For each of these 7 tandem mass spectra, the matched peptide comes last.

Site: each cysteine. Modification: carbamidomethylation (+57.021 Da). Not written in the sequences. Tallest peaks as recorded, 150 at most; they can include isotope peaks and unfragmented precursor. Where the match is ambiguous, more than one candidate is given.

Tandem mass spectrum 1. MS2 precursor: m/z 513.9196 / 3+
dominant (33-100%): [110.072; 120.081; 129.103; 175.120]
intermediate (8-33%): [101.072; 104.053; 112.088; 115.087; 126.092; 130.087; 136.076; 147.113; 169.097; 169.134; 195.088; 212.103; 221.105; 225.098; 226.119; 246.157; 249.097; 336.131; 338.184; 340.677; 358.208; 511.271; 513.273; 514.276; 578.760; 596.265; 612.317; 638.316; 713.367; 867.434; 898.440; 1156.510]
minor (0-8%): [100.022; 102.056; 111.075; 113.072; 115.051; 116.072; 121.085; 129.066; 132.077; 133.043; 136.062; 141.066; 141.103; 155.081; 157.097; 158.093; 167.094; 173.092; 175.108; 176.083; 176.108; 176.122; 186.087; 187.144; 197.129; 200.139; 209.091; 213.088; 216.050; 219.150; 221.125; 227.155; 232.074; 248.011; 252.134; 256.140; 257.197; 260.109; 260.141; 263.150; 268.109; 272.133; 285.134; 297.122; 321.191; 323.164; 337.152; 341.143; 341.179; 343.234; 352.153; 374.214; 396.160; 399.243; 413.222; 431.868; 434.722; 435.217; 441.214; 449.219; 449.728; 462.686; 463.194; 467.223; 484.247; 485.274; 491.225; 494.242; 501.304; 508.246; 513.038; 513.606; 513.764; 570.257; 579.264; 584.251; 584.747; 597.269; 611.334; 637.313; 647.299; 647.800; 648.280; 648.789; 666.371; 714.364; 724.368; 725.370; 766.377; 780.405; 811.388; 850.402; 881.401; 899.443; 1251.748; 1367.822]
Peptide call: (pyro)-QHSISHSNGPVHTR
Reliability: very high, 98%
Modifications: cyclisation to pyroglutamate on the N-terminus
Explained intensity: 28%
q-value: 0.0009
Assigned peaks:
101.072 → immonium Q
110.072 → immonium H
111.075 → immonium H isotope
112.088 → immonium R-NH3
158.093 → y1-NH3
175.120 → y1
176.122 → y1 isotope
221.105 → a2
232.074 → b2-NH3
249.097 → b2
260.109 → b5-NH3++
336.131 → b3
337.152 → b6++
396.160 → internal HSNG
413.222 → y3
449.219 → b4
494.242 → y9-NH3++
508.246 → p-NH3+++
637.313 → y12-H2O++
666.371 → y6
780.405 → y7
850.402 → y8-NH3
867.434 → y8

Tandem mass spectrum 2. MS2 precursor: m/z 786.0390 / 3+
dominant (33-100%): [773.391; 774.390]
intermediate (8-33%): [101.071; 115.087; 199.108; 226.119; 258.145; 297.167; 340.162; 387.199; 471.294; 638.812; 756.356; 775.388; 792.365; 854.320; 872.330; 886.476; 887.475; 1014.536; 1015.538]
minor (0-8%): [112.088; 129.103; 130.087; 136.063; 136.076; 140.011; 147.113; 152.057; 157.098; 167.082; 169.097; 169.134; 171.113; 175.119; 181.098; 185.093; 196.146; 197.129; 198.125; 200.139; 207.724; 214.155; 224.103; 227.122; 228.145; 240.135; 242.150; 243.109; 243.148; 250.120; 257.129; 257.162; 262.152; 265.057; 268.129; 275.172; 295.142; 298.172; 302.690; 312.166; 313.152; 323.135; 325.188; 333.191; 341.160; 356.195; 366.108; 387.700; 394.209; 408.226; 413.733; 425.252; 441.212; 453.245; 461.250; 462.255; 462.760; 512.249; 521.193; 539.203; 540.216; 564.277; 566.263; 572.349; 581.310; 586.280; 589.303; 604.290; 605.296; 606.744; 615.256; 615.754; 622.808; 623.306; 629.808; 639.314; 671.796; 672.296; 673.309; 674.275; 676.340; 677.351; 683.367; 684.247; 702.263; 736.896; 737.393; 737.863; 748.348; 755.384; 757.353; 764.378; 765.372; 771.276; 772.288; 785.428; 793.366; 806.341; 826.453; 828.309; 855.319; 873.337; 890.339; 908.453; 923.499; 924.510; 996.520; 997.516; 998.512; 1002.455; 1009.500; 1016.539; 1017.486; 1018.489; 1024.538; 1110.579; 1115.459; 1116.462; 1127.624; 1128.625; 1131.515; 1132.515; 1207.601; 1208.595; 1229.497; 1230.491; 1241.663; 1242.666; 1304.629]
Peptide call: RAS(ph)GSYSTPQNIQIPSQQASR
Reliability: high, 90%
Runners-up: RASGS(ph)YSTPQNIQIPSQQASR [very low, 5%]
Localization is not certain.
Modifications: phosphorylation on S3
Explained intensity: 67%
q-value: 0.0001
Assigned peaks, taking the likeliest candidate:
101.071 → immonium Q
112.088 → immonium R-NH3
136.076 → immonium Y
157.098 → internal PS-CO
167.082 → internal PS-H2O
171.113 → internal TP-CO
175.119 → y1
181.098 → internal TP-H2O
185.093 → internal PS
198.125 → internal PQ-CO
199.108 → internal TP
214.155 → internal IQ-CO
226.119 → internal PQ
227.122 → internal PQ isotope
228.145 → b2
242.150 → internal IQ
243.109 → internal QN
262.152 → y2
295.142 → internal PSQ-H2O
297.167 → b3-H3PO4
298.172 → b3-H3PO4 isotope
313.152 → internal PSQ
333.191 → y3
340.162 → internal PQN
356.195 → internal QNI
387.199 → y7++
387.700 → y7++ isotope
441.212 → internal TPQN
453.245 → internal PQNI
461.250 → y4
512.249 → internal PSQQA
521.193 → b5-H2O
539.203 → b5
566.263 → b11-H3PO4++
581.310 → internal PQNIQ
589.303 → y5
604.290 → b6-H3PO4
605.296 → b6-H3PO4 isotope
606.744 → b11-NH3++
615.256 → b11++
615.754 → b11++ isotope
622.808 → b12-H3PO4++
623.306 → b12-H3PO4++ isotope
671.796 → b12++
672.296 → b12++ isotope
676.340 → y6
684.247 → b6-H2O
702.263 → b6
755.384 → y7-H2O
756.356 → y7-NH3
757.353 → y7-NH3 isotope
771.276 → b7-H2O
773.391 → y7
774.390 → y7 isotope
775.388 → y7 2nd isotope
792.365 → b14++
872.330 → b8-H2O
873.337 → b8-H2O isotope
886.476 → y8
887.475 → y8 isotope
890.339 → b8
996.520 → y9-H2O
997.516 → y9-NH3
998.512 → y9-NH3 isotope
1014.536 → y9
1015.538 → y9 isotope
1016.539 → y9 2nd isotope
1017.486 → b10-H3PO4
1018.489 → b10-H3PO4 isotope
1110.579 → y10-NH3
1115.459 → b10
1116.462 → b10 isotope
1127.624 → y10
1128.625 → y10 isotope
1131.515 → b11-H3PO4
1132.515 → b11-H3PO4 isotope
1229.497 → b11
1230.491 → b11 isotope
1241.663 → y11
1242.666 → y11 isotope

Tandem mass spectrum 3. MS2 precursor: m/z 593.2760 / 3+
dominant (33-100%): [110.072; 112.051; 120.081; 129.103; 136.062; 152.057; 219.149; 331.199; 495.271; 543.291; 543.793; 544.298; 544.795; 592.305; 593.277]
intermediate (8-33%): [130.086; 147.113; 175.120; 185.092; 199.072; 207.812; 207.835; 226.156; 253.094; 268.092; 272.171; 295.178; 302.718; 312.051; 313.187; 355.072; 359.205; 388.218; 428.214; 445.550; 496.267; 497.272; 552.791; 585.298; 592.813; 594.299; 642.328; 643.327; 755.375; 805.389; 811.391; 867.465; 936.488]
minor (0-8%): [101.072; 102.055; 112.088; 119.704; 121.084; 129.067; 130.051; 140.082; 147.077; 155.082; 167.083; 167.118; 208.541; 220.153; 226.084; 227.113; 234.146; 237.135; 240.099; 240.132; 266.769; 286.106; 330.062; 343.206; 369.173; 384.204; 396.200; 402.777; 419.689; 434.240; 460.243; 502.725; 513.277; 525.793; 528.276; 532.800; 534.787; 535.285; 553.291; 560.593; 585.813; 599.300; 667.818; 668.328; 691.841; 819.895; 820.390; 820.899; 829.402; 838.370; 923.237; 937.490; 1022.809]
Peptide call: (ac)-SSSQSPKS(ph)PKGPESPR
Reliability: high, 85%
Modifications: acetylation on the N-terminus and phosphorylation on S8
Explained intensity: 14%
Assigned peaks:
101.072 → immonium Q
102.055 → a1
112.088 → immonium R-NH3
130.051 → b1
175.120 → y1
199.072 → b2-H2O
272.171 → y2
286.106 → b3-H2O
359.205 → y3
434.240 → y8++
532.800 → y10-H3PO4++
585.298 → y5
593.277 → p+++
642.328 → y6
643.327 → y6 isotope
867.465 → y8
936.488 → y9-H3PO4
937.490 → y9-H3PO4 isotope

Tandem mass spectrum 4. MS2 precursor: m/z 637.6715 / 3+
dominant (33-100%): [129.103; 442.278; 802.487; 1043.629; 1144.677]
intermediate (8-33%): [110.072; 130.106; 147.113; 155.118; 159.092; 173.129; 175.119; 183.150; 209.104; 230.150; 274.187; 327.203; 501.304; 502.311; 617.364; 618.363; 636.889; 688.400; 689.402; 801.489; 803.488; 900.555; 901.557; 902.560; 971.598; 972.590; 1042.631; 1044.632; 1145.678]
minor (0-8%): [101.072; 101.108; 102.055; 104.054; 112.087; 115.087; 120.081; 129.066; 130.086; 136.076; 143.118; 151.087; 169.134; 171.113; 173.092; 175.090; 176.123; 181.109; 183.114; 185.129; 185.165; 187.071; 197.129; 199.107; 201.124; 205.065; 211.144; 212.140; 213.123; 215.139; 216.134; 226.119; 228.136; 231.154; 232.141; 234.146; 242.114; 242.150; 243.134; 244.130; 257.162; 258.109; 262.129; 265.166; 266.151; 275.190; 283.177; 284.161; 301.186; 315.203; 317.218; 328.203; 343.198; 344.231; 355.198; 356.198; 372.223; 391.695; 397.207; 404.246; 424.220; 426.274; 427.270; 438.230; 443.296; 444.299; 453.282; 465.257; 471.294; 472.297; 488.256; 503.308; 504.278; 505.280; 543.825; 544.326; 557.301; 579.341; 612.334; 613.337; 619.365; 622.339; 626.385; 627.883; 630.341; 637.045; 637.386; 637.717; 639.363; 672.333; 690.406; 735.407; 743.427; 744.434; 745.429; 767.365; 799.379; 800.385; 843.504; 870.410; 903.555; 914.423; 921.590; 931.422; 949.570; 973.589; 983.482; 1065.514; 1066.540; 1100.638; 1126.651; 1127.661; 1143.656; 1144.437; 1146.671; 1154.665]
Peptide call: TVSKPIPVSAMQDDPLGR
Reliability: high, 90%
Modifications: none
Explained intensity: 12%
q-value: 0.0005
Assigned peaks:
101.072 → immonium Q
101.108 → immonium K
104.054 → immonium M
112.087 → immonium R-NH3
173.129 → a2
175.119 → y1
176.123 → y1 isotope
183.114 → b2-H2O
201.124 → b2
232.141 → y2
391.695 → y7-H2O++
442.278 → y4
557.301 → y5
626.385 → b6
672.333 → y6
800.385 → y7
931.422 → y8

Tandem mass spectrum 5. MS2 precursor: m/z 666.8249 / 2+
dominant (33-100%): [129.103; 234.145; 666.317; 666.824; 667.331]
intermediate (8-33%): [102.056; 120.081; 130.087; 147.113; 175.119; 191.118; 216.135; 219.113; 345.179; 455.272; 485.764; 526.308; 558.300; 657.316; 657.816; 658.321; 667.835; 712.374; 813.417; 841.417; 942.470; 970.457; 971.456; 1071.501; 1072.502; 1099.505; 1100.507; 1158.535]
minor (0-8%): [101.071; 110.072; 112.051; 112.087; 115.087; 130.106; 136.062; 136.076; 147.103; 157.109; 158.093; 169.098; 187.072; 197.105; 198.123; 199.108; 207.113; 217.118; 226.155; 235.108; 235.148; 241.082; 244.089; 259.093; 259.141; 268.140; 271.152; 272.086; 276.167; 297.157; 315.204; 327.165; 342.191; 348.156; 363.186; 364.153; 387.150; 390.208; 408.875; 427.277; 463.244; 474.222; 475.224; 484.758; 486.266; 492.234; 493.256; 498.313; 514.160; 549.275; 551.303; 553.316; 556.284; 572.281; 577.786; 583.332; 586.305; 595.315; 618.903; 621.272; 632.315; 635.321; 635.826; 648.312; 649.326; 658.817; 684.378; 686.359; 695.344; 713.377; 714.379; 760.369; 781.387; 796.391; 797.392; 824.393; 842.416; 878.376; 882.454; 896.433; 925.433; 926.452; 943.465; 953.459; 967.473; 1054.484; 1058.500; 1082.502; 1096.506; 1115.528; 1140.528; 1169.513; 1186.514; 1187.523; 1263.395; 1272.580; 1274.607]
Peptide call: RNALAGEEEESK
Reliability: very high, 99%
Modifications: none
Explained intensity: 64%
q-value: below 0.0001
Assigned peaks:
102.056 → immonium E
112.087 → immonium R-NH3
129.103 → y1-H2O
130.087 → y1-NH3
130.106 → y1-H2O isotope
147.113 → y1
187.072 → internal GE
216.135 → y2-H2O
217.118 → y2-NH3
234.145 → y2
235.148 → y2 isotope
241.082 → internal EE-H2O
259.093 → internal EE
271.152 → b2
342.191 → b3
345.179 → y3-H2O
363.186 → y3
387.150 → internal AGEE
427.277 → a4
455.272 → b4
474.222 → y4-H2O
492.234 → y4
498.313 → a5
526.308 → b5
583.332 → b6
621.272 → y5
666.824 → p++
667.331 → p++ isotope
667.835 → p++ 2nd isotope
684.378 → a7
695.344 → b7-NH3
712.374 → b7
713.377 → b7 isotope
714.379 → b7 2nd isotope
813.417 → a8
824.393 → b8-NH3
841.417 → b8
842.416 → b8 isotope
878.376 → y8
942.470 → a9
943.465 → a9 isotope
970.457 → b9
971.456 → b9 isotope
1071.501 → a10
1072.502 → a10 isotope
1099.505 → b10
1100.507 → b10 isotope
1158.535 → y11-H2O
1169.513 → b11-NH3

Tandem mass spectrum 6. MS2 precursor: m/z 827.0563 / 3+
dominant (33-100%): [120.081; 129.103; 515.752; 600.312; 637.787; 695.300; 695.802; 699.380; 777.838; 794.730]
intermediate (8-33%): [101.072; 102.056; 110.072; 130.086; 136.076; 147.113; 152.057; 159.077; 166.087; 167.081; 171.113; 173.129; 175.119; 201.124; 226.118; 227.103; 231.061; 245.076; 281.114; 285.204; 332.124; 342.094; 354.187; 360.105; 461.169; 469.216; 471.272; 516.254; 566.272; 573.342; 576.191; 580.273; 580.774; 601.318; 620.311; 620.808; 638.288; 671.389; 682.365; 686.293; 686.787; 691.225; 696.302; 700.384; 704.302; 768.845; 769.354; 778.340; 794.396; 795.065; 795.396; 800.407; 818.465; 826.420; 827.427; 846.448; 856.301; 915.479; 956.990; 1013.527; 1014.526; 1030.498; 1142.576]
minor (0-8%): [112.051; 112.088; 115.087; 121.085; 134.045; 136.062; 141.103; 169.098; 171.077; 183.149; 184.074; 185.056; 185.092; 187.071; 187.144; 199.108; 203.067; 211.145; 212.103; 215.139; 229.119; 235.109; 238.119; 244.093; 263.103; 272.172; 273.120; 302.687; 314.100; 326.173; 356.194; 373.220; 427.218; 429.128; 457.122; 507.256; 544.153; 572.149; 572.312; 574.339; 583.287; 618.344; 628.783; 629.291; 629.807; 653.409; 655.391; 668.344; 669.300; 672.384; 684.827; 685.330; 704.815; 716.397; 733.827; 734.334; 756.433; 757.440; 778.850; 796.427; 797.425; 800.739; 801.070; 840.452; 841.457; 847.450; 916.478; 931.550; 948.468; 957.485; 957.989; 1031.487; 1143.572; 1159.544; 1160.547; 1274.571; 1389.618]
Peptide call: RNT(ph)DLRDSIADEPAEETLPTR
Reliability: high, 85%
Modifications: phosphorylation on T3
Explained intensity: 23%
Assigned peaks:
102.056 → immonium E
112.088 → immonium R-NH3
175.119 → y1
235.109 → b4-H3PO4++
332.124 → b5-NH3++
354.187 → b3-H3PO4
356.194 → y3-NH3
373.220 → y3
427.218 → b7-H3PO4++
469.216 → b4-H3PO4
620.311 → b11-H3PO4++
620.808 → b11-H3PO4++ isotope
669.300 → b11++
684.827 → b12-H3PO4++
685.330 → b12-H3PO4++ isotope
699.380 → y6-NH3
700.384 → y6-NH3 isotope
716.397 → y6
733.827 → b12++
734.334 → b12++ isotope
794.396 → p-H3PO4+++
794.730 → p-H3PO4+++ isotope
795.065 → p-H3PO4+++ 2nd isotope
795.396 → p-H3PO4+++ 3rd isotope
948.468 → y17-NH3++
956.990 → y17++
957.485 → y17++ isotope
957.989 → y17++ 2nd isotope
1013.527 → y9
1014.526 → y9 isotope
1142.576 → y10
1143.572 → y10 isotope

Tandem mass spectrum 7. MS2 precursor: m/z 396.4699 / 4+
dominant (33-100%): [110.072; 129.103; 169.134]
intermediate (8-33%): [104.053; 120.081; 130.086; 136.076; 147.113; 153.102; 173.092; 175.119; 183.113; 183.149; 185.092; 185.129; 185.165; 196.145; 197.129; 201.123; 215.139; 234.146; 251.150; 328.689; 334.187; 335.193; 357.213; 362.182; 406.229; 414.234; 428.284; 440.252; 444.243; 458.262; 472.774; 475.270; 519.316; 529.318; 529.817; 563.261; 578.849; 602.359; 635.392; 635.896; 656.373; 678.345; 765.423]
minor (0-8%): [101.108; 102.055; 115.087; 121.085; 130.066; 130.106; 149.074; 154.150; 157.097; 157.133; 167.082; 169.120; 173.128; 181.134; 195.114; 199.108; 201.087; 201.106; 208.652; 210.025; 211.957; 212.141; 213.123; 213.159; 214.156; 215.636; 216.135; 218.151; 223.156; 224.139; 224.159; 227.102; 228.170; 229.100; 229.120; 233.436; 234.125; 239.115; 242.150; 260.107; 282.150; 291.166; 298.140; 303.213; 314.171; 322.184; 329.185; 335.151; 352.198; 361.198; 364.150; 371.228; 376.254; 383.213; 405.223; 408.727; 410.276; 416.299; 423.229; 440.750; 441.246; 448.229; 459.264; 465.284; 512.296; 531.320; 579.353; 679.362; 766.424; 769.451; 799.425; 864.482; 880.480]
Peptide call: KVETPMQLHLATSK
Reliability: very high, 99%
Modifications: none
Explained intensity: 38%
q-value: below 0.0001
Assigned peaks:
101.108 → a1
102.055 → immonium E
104.053 → immonium M
110.072 → immonium H
129.103 → y1-H2O
130.086 → y1-NH3
130.106 → y1-H2O isotope
147.113 → y1
216.135 → y2-H2O
228.170 → b2
234.146 → y2
328.689 → y6++
335.193 → y3
357.213 → b3
406.229 → y4
440.252 → b4-H2O
458.262 → b4
459.264 → b4 isotope
519.316 → y5
656.373 → y6
678.345 → y12++
769.451 → y7
880.480 → y8-NH3

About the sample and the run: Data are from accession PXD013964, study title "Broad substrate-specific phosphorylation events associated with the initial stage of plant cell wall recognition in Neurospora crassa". Sample: Neurospora crassa. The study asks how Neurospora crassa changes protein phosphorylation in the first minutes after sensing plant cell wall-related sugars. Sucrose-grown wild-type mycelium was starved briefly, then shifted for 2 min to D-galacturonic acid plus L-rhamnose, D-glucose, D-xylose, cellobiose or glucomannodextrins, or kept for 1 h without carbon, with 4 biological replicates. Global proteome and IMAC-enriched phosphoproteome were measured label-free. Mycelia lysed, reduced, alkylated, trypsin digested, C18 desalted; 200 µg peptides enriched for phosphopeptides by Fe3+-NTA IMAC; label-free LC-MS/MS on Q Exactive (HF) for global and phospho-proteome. The enzyme used for digestion was trypsin.